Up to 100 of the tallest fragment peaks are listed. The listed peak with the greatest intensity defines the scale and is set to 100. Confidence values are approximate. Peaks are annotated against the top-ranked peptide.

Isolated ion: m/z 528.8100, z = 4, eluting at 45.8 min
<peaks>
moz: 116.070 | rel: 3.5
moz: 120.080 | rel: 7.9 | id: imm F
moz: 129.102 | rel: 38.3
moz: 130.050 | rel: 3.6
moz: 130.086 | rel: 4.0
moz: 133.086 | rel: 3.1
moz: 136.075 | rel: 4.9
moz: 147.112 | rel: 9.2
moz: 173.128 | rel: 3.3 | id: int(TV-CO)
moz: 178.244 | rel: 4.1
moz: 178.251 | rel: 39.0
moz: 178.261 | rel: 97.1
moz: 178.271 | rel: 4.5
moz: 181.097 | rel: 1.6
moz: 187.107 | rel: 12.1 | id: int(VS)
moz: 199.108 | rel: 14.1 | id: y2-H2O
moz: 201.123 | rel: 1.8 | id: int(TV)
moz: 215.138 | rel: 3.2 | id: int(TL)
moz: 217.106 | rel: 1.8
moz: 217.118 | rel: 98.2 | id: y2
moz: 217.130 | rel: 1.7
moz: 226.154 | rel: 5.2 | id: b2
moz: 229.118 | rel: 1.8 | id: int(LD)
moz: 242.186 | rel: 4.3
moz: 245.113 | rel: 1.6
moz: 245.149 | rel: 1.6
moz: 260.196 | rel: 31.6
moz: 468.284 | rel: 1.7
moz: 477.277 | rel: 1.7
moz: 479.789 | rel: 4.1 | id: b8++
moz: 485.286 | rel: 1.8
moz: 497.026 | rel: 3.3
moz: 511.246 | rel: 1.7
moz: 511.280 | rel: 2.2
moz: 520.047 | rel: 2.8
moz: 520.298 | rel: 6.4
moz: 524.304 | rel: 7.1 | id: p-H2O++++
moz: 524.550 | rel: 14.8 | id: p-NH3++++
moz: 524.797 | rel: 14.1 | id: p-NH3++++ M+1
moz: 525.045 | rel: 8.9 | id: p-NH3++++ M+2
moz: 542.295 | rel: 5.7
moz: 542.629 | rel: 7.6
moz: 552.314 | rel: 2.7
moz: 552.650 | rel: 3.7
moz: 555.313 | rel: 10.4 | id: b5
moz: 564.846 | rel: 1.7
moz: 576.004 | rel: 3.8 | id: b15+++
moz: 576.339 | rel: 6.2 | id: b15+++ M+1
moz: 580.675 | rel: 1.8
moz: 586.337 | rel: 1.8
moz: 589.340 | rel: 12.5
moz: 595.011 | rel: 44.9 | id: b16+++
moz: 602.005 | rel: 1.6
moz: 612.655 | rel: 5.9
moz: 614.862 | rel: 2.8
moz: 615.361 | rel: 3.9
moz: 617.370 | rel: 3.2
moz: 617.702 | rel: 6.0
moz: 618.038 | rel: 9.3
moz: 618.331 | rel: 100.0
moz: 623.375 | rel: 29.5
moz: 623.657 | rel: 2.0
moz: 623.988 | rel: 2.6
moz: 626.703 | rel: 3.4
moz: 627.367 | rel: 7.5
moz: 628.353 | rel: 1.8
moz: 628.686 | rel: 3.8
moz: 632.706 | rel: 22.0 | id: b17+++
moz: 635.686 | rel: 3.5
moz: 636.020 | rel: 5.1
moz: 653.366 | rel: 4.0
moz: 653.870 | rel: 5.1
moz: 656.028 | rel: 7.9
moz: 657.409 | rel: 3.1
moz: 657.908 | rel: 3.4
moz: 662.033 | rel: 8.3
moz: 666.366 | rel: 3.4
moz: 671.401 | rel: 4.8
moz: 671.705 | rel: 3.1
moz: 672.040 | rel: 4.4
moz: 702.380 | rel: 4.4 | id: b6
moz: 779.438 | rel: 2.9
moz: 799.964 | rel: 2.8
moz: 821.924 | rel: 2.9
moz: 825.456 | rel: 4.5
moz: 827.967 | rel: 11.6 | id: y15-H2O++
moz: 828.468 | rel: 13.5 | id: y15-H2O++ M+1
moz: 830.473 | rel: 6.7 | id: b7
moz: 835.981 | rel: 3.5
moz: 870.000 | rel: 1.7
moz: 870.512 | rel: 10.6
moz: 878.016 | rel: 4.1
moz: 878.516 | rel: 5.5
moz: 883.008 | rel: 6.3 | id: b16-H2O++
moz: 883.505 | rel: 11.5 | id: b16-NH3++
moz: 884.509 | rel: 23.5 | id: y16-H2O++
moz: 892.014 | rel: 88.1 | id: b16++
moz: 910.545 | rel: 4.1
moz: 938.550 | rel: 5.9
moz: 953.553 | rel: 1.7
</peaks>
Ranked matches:
1. KPTLDFKKTVSRPVQGIPT (prob. 0.99)
Modified residues: none; Formula: C96H162N26O27; Precursor error: +0.3 ppm; Explained intensity: 43%; From protein: Hemicentin-1 (HMCN1, Q96RW7); Protein positions: 326-344; Order not shown by the fragments: K1-P2, T3-D5, T9-Q15, P18-T19

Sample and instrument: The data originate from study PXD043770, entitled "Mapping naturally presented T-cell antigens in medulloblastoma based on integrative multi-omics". The sample under study is from Homo sapiens. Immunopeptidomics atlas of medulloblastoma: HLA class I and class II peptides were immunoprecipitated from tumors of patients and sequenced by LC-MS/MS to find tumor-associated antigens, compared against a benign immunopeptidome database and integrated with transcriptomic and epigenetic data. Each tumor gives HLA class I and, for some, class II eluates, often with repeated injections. The sample: material: brain tumor tissue; clinical group: medulloblastoma; extract: HLA class II immunoprecipitation (Tü39 and L243). The experiment did not involve protease digestion of the sample. Data were collected with HCD fragmentation on Orbitrap Fusion Lumos.